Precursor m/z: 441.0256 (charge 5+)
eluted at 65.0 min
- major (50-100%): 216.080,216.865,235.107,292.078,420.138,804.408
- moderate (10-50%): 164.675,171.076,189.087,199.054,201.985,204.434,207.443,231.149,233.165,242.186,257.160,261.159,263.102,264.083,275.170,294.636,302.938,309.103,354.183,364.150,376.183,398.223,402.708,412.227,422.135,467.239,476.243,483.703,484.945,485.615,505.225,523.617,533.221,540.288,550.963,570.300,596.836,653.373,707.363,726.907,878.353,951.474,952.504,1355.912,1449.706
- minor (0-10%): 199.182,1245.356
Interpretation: C[Carbamidomethyl]MQLTDFILKFPHSAHQK
Assignment confidence: secure
Mods: carbamidomethylation on C1
Molecular formula: C99H153N27O26S2
Explained intensity: 67%
Protein: Large ribosomal subunit protein eL14 (RPL14, P50914)
Residues: 54-71
Order not fixed by the main ion series: C1-M2, T5-D6, S14-A15, Q17-K18
Matched peaks:
233.17	internal FI-28
235.11	internal DF-28
242.19	internal LK
257.16	y2-18
261.16	internal FI
263.10	internal DF
264.08	a2
275.17	y2
292.08	b2
354.18	y6^2+
364.15	internal TDF
376.18	internal DFI
398.22	y10^3+
402.71	y7^2+
412.23	y3
420.14	b3
467.24	y8-18^2+
476.24	y8^2+
484.95	y12^3+
505.23	a4
533.22	b4
540.29	y9^2+
570.30	y5
596.84	y10^2+
653.37	y11^2+
707.36	y6
726.91	y12^2+
804.41	y7
878.35	b7-18
951.47	y8

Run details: Derived from Homo sapiens. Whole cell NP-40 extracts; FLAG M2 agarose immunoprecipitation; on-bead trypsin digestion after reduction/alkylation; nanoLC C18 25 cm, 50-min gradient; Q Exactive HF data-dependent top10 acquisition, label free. Enzymatic digestion was performed using trypsin. MS/MS on Q Exactive HF, fragmentation by HCD.